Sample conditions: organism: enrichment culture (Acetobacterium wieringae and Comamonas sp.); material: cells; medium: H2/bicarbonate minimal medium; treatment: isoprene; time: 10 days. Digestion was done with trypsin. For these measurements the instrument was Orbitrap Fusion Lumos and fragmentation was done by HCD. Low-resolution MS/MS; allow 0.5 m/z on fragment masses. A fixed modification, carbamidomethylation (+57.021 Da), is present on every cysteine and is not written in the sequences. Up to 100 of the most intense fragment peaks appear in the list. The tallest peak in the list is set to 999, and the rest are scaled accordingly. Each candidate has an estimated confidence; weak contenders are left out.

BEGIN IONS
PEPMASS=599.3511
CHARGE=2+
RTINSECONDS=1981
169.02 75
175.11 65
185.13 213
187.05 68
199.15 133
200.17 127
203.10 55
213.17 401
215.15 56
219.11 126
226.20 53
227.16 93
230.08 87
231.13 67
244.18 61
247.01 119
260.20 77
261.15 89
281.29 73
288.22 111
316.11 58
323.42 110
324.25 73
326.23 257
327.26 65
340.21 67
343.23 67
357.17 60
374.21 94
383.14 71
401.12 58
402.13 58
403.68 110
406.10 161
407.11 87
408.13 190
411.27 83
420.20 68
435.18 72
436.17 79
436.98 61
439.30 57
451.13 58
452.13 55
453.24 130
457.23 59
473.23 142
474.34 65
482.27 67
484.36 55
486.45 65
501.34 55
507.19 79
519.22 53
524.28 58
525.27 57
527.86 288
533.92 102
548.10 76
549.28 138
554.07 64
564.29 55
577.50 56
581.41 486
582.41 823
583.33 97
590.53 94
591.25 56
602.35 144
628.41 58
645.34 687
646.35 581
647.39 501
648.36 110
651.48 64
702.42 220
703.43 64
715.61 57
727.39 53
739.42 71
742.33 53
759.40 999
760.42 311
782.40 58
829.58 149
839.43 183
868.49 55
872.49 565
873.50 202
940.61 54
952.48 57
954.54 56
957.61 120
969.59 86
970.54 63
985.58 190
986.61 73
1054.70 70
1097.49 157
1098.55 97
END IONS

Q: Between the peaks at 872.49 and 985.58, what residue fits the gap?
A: A residue mass of 113.08, that of leucine or isoleucine (L/I), matches the observed gap of 113.09.

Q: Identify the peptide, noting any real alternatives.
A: VLIIGGGDGGAIR
Probability correct: 99%

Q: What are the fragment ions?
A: y_1 at 175.11, a_2 at 185.13, b_2 at 213.17, y_2 at 288.22, y_7(2+) at 323.42, b_3 at 326.23, a_4 at 411.27, b_4 at 439.30, y_5 at 473.23, precursor-H2O(2+) at 590.53, y_7-NH3 at 628.41, y_7 at 645.34, y_8 at 702.42, y_8 13C at 703.43, y_9-NH3 at 742.33, y_9 at 759.40, y_9 13C at 760.42, b_9 at 782.40, b_10 at 839.43, y_10 at 872.49, y_10 13C at 873.50, y_11 at 985.58, y_11 13C at 986.61

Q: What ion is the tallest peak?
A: m/z 759.40 is assigned as y_9, that is, the last 9 residues (GGGDGGAIR), charge 1+.